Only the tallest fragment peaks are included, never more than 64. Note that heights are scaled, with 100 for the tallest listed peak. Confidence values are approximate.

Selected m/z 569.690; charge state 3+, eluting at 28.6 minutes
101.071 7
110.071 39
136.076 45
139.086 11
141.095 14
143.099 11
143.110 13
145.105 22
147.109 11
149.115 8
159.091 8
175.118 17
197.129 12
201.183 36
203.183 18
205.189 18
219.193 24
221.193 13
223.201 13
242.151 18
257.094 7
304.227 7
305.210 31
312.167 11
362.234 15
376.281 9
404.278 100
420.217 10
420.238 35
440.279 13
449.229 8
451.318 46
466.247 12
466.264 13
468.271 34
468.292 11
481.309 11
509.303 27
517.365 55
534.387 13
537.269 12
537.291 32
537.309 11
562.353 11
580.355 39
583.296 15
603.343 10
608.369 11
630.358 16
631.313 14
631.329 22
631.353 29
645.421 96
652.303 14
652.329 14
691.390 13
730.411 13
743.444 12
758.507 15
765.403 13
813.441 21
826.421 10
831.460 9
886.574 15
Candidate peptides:
1) [iTRAQ8plex]-VLQIQIQEK[iTRAQ8plex] (prob. 99%)
Mods: an iTRAQ 8-plex tag on the N-terminus and an iTRAQ 8-plex tag on K9
Elemental formula: C63[13C]14H135N19[15N]2O21
Calculated monoisotopic mass: 1706.0552 Da
Protein: RNA helicase (DNAI3, A0ABI7X8E1)
Location: 739-747
Taxon: Felis catus
Measured neutral mass: 1706.048 Da
Assignments: 404.28 [b1], 645.42 [b3], 517.37 [b2], 451.32 [y1], 580.36 [y2], 305.21 [intact tag], 758.51 [b4], 886.57 [b5], 691.39 [y3-NH3], 562.35 [y2-H2O], 376.28 [a1], 101.07 [Imm-Q]

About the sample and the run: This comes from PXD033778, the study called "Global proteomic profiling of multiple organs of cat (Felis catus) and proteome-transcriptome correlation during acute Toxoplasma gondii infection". Organism of origin: Felis catus. Sample details: time: 7 days post-infection. The peptides come from proteins digested with trypsin. Instrument of acquisition: TripleTOF 5600.